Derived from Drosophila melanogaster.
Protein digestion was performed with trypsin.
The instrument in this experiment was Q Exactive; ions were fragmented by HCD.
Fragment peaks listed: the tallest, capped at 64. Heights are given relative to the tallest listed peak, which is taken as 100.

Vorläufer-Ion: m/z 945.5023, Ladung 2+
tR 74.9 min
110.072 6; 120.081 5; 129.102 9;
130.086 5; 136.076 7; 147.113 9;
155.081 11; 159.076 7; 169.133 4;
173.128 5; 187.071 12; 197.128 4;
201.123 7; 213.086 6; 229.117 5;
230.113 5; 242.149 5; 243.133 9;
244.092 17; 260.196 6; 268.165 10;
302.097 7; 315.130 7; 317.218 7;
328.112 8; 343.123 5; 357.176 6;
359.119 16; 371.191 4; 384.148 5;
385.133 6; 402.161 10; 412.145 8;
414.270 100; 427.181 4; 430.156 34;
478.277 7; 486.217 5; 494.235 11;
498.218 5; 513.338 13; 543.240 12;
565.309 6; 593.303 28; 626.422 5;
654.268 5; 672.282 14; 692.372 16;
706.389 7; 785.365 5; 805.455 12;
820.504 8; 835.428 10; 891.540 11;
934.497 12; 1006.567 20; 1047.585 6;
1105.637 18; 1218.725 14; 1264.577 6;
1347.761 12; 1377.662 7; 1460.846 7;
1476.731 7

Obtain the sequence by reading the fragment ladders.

Neutral mass 1888.990 Da (precursor m/z 945.5023, 2+).

y series, read from the C-terminus, beginning at water plus a proton (19.018):
y1 147.113: +128.095 = K
y2 260.196: +113.083 = L/I
y3 317.218: +57.022 = G
y4 414.270: +97.052 = P
y5 513.338: +99.068 = V
y6 626.422: +113.084 = L/I
y8 820.504: +194.082 = a mass that would fit G + H
y9 891.540: +71.036 = A
y10 1006.567: +115.027 = D
y11 1105.637: +99.070 = V
y12 1218.725: +113.088 = L/I
y13 1347.761: +129.036 = E
y14 1460.846: +113.085 = L/I
From the last y ion to the whole peptide (MH+): 429.15 = residues left unassigned

b series, N-terminal end first, starting from the mass of a proton (1.007):
b ion 187.071: +186.064 = a mass that would fit W, or A + D, or E + G
b ion 302.097: +115.026 = D
b ion 359.119: +57.022 = G
b ion 430.156: +71.037 = A
b ion 543.240: +113.084 = L/I
b ion 672.282: +129.042 = E
b ion 785.365: +113.083 = L/I
b ion 1264.577: +479.212 = residues left unassigned
b ion 1377.662: +113.085 = L/I
b ion 1476.731: +99.069 = V

These singly charged ions give only part of the sequence: {186.064}DGALELVDA{194.082}LVPGLK. Read L as L or I.

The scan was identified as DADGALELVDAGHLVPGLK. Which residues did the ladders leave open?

- DA: calculated 186.064, observed 186.064
- GH: calculated 194.080, observed 194.082
Total: 1888.989 Da calculated, 1888.990 Da from the precursor.

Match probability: 99%
Assignments:
mz,ion
110.072,immonium H
129.102,y1-18
130.086,y1-17
147.113,y1
155.081,internal PG
159.076,a2
169.133,internal VP-28
187.071,b2
197.128,internal VP
242.149,internal GAL
243.133,internal LE
244.092,internal ADG
260.196,y2
268.165,internal PGL
302.097,b3
315.130,internal ADGA
317.218,y3
357.176,internal DGAL
359.119,b4
371.191,internal GALE
402.161,a5
412.145,b5-18
414.270,y4
430.156,b5
513.338,y5
543.240,b6
626.422,y6
654.268,b7-18
672.282,b7
785.365,b8
820.504,y8
891.540,y9
1006.567,y10
1105.637,y11
1218.725,y12
1264.577,b13
1347.761,y13
1377.662,b14
1460.846,y14
1476.731,b15